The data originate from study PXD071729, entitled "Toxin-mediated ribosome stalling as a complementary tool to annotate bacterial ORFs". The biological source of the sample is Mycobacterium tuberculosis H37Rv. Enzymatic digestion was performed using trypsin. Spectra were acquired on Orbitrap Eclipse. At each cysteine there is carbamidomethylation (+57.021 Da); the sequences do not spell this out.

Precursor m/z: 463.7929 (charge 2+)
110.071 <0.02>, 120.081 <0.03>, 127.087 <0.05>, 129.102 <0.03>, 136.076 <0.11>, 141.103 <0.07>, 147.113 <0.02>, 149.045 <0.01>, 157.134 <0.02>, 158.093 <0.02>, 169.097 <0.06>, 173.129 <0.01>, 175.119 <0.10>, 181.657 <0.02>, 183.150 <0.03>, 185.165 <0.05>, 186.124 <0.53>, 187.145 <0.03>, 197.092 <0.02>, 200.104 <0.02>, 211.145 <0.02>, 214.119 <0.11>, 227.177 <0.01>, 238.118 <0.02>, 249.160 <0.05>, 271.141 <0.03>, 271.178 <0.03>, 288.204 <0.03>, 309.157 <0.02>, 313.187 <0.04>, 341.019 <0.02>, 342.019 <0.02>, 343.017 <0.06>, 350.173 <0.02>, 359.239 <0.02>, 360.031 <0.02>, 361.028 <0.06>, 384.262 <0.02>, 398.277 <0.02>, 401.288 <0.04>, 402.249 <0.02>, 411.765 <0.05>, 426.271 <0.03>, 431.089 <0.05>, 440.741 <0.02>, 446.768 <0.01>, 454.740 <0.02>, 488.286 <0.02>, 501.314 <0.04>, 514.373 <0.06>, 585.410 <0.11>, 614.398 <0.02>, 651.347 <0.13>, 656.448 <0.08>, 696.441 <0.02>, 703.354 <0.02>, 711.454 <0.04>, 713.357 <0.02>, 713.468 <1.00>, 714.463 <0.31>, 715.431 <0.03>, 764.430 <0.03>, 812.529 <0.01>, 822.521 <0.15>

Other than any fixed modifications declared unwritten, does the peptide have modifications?
Nope.

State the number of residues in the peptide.
9 residues.

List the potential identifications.
NVGAAILIR (0.99)

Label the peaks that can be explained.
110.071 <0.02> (?), 120.081 <0.03> (?), 127.087 <0.05> (?), 129.102 <0.03> (?), 136.076 <0.11> (?), 141.103 <0.07> (?), 147.113 <0.02> (?), 149.045 <0.01> (?), 157.134 <0.02> (?), 158.093 <0.02> (y1-NH3+), 169.097 <0.06> (?), 173.129 <0.01> (?), 175.119 <0.10> (y1+), 181.657 <0.02> (?), 183.150 <0.03> (?), 185.165 <0.05> (?), 186.124 <0.53> (a2+), 187.145 <0.03> (?), 197.092 <0.02> (b2-NH3+), 200.104 <0.02> (int(GAA)), 211.145 <0.02> (?), 214.119 <0.11> (b2+), 227.177 <0.01> (int(IL)), 238.118 <0.02> (?), 249.160 <0.05> (?), 271.141 <0.03> (b3+), 271.178 <0.03> (y2-NH3+), 288.204 <0.03> (y2+), 309.157 <0.02> (?), 313.187 <0.04> (int(GAAI)), 341.019 <0.02> (?), 342.019 <0.02> (?), 343.017 <0.06> (?), 350.173 <0.02> (?), 359.239 <0.02> (?), 360.031 <0.02> (?), 361.028 <0.06> (?), 384.262 <0.02> (y3-NH3+), 398.277 <0.02> (?), 401.288 <0.04> (y3+), 402.249 <0.02> (?), 411.765 <0.05> (?), 426.271 <0.03> (?), 431.089 <0.05> (?), 440.741 <0.02> (?), 446.768 <0.01> (?), 454.740 <0.02> (?), 488.286 <0.02> (?), 501.314 <0.04> (?), 514.373 <0.06> (y4+), 585.410 <0.11> (y5+), 614.398 <0.02> (?), 651.347 <0.13> (?), 656.448 <0.08> (y6+), 696.441 <0.02> (y7-NH3+), 703.354 <0.02> (?), 711.454 <0.04> (?), 713.357 <0.02> (?), 713.468 <1.00> (y7+), 714.463 <0.31> (?), 715.431 <0.03> (?), 764.430 <0.03> (?), 812.529 <0.01> (y8+), 822.521 <0.15> (?)
Apparently also in the isolation window: TLPLVVAGR (2+), giving y4+ 402.249, y5+ 501.314, y6+ 614.398, y7+ 711.454